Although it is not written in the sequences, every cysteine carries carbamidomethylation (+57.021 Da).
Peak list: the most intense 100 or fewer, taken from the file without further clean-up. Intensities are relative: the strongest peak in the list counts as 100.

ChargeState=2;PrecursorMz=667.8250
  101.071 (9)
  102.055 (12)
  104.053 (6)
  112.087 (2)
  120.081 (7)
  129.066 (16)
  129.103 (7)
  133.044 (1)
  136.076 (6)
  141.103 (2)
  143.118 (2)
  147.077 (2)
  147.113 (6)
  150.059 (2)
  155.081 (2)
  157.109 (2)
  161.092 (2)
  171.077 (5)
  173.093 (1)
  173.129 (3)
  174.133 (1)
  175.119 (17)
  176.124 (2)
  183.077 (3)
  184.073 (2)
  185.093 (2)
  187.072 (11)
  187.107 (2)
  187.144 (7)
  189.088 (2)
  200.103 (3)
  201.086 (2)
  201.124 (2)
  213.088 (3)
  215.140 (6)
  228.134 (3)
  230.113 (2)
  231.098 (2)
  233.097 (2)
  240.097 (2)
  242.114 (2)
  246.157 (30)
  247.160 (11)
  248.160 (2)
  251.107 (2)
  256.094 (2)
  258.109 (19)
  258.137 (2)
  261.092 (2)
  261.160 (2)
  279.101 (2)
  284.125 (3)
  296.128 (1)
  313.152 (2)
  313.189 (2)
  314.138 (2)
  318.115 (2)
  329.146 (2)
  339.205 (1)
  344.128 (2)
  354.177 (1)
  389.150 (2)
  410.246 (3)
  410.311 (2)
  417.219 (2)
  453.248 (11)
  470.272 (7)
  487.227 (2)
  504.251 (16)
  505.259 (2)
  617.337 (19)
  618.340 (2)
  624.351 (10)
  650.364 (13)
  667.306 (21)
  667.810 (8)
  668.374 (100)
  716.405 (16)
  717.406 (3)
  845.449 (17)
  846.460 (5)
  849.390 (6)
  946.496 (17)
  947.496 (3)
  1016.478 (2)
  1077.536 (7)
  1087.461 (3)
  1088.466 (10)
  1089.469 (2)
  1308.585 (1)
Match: AGEMTEVLSNQR 99%
Modified residues: none; Chemical formula: C53H91N17O21S; Monoisotopic mass: 1333.6296 Da; Share of listed intensity explained: 39%; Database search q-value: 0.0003; Protein match: SEC14 like lipid binding 2 (SEC14L2, A0ABI7YFI6); Organism: Felis catus; Precursor neutral mass: 1333.635 Da
Marked peaks: 175.119: y1, 417.219: y3, 504.251: y4, 617.337: y5, 716.405: y6, 845.449: y7, 946.496: y8, 1077.536: y9, 129.066: b2, 258.109: b3, 389.150: b4, 157.109: y1-18, 487.227: y4-17, 240.097: b3-18, 101.071: a2, 230.113: a3, 173.129: int. LS-28, 187.072: int. GE, 201.124: int. LS, 213.088: int. TE-18, 231.098: int. TE, 233.097: int. MT, 261.092: int. EM, 318.115: int. GEM, 102.055: imm E, 104.053: imm M, 112.087: imm R-17, 176.124: y1 iso1, 505.259: y4 iso1, 618.340: y5 iso1, 717.406: y6 iso1, 846.460: y7 iso1, 947.496: y8 iso1

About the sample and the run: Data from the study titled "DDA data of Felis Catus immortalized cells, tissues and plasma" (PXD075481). Sampled organism(s): Felis catus. Recorded for this sample: material: brain tissue; health: healthy. enzyme=trypsin. MS instrument: Q Exactive HF | fragmentation: HCD.